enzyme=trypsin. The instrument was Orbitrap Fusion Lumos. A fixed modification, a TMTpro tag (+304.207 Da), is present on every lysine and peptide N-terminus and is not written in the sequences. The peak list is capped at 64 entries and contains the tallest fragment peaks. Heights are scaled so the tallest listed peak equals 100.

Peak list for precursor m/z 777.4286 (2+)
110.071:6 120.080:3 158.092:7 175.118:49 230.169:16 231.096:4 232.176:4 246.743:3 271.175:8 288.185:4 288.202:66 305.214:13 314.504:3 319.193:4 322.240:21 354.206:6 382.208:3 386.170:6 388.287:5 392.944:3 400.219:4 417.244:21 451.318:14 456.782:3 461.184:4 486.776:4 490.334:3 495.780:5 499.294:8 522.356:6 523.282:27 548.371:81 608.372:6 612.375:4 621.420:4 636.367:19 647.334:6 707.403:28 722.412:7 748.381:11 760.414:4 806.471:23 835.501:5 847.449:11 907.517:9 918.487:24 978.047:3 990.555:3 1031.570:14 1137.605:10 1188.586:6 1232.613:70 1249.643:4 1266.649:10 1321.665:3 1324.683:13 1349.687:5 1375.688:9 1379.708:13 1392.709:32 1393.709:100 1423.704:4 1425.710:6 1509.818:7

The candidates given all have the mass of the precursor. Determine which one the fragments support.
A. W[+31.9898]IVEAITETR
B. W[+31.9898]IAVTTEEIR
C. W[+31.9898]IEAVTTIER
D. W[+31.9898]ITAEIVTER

Candidate B. b and y ions matched: 5 for A, 15 for B, 7 for C and 5 for D.

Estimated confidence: fairly high, 90%
Annotated peaks: y1-NH3 158.092; y1 175.118; internal TE 231.096; y2-NH3 271.175; y2 288.202; tag ion 305.214; y3-NH3 400.219; y3 417.244; internal TTEE 461.184; b1 523.282; a2 608.372; b2 636.367; y5 647.334; b3 707.403; y6 748.381; b4 806.471; y7 847.449; b5 907.517; y8 918.487; b6-H2O 990.555; y9 1031.570; b7 1137.605; b8 1266.649